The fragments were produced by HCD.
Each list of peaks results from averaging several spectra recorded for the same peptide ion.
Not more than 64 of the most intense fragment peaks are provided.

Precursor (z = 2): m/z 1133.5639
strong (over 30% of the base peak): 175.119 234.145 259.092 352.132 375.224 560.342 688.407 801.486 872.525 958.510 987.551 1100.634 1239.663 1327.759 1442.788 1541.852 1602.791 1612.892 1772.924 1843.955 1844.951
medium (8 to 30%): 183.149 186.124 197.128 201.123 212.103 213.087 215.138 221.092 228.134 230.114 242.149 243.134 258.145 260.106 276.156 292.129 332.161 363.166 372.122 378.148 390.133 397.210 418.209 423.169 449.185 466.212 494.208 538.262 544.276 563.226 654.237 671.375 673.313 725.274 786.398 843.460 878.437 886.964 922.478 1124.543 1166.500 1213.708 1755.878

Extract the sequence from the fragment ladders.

The 2+ precursor at m/z 1133.5639 corresponds to a neutral mass of 2265.113 Da.

y series (read from the C-terminus; start 19.018, water plus a proton):
y2 276.156: +257.138 = possibly E + K, or R + T (order not shown)
y3 375.224: +99.068 = V
y5 560.342: +185.118 = possibly G + K (order not shown)
y6 688.407: +128.065 = Q
y7 801.486: +113.079 = L/I
y8 872.525: +71.039 = A
y9 987.551: +115.026 = D
y10 1100.634: +113.083 = L/I
y11 1213.708: +113.074 = L/I
y12 1327.759: +114.051 = N
y13 1442.788: +115.029 = D
y14 1541.852: +99.064 = V
y15 1612.892: +71.040 = A
y? 1772.924: +160.032 = possibly C + G (order not shown)
y? 1843.955: +71.031 = A
Subtract the last y ion from the whole peptide (MH+): 422.17 = residues left unassigned

b-ion series, N-terminus onward, starting at 1.007 (a proton):
b2 221.092: +220.085 = possibly G + Y (order not shown)
b3 352.132: +131.040 = M
b4 423.169: +71.037 = A
b5 494.208: +71.039 = A
b? 654.237: +160.029 = possibly C + G (order not shown)
b? 725.274: +71.037 = A
b? 1166.500: +441.226 = residues left unassigned

Reading, N- to C-terminus: <220.085>MAA<160.029>AVDNLLDALQ<185.118>V<257.138> (unresolved stretches are given as masses). Leu and Ile weigh the same, so both are written L.

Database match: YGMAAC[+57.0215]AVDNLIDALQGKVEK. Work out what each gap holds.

YG accounts for the 220.085 gap (calc. 220.085).
C[+57.0215] accounts for the 160.029 gap (calc. 160.031).
GK accounts for the 185.118 gap (calc. 185.116).
EK accounts for the 257.138 gap (calc. 257.138).
The peptide's calculated mass is 2265.113 Da.

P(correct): 99%
Peaks accounted for: 1442.788 y13+, 987.551 y9+, 872.525 y8+, 560.342 y5+, 1100.634 y10+, 1541.852 y14+, 1612.892 y15+, 1327.759 y12+, 1772.924 y16+, 1844.951 y17+ 13C, 352.132 b3+, 688.407 y6+, 1843.955 y17+, 375.224 y3+, 801.486 y7+, 494.208 b5+, 423.169 b4+, 1213.708 y11+, 725.274 b7+, 922.478 y17++, 1166.500 b11+, 671.375 y6-NH3+, 654.237 b6+, 886.964 y16++, 221.092 b2+, 258.145 y2-H2O+, 466.212 a5+, 228.134 NL internal, 260.106 GMA internal, 276.156 y2+, 242.149 LQ internal, 186.124 GK internal